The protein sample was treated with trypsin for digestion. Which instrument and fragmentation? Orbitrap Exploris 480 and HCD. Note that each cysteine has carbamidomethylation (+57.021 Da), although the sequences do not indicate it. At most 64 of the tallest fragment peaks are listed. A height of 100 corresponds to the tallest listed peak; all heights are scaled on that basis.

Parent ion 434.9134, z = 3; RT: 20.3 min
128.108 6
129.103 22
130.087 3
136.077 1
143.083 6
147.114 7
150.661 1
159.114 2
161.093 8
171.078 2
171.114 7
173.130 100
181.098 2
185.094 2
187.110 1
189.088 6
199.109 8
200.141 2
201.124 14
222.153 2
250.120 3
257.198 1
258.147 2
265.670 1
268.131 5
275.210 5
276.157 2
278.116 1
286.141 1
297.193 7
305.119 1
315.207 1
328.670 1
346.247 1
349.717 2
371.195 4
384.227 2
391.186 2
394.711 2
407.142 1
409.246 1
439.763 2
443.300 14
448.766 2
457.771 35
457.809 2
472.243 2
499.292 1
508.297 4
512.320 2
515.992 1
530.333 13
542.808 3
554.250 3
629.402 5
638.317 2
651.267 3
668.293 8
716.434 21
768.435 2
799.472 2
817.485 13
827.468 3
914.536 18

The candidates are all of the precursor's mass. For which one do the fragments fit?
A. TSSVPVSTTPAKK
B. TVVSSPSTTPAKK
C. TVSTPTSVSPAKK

C
Compare the matched b and y ions: 7 for A, 6 for B and 16 for C.

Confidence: 0.99
Explained peaks:
- a2, 173.130
- y9^2, 457.771
- y1-H2O, 129.103
- y7, 716.434
- y9, 914.536
- y4, 443.300
- b2, 201.124
- y8, 817.485
- y5, 530.333
- int. ST-CO, 161.093
- int. TP, 199.109
- int. TP-CO, 171.114
- int. PAK, 297.193
- y1, 147.114
- int. ST, 189.088
- y6, 629.402
- int. STP-H2O, 268.131
- y2, 275.210
- y10^2, 508.297
- b4-H2O, 371.195
- y1-NH3, 130.087
- y11-H2O^2, 542.808
- int. SPAK, 384.227
- int. VS-CO, 159.114
- int. ST-H2O, 171.078
- y5-H2O, 512.320
- int. TP-H2O, 181.098
- int. SP, 185.094
- y8-H2O, 799.472
- y4^2, 222.153
- int. AK, 200.141
- int. PTSVS, 472.243
- y9-H2O^2, 448.766
- y7-H2O^2, 349.717
- y6^2, 315.207
- int. VS, 187.110
- y5^2, 265.670
- y2-H2O, 257.198
- y10-H2O^2, 499.292
- y8^2, 409.246
- y3, 346.247
- int. STP, 286.141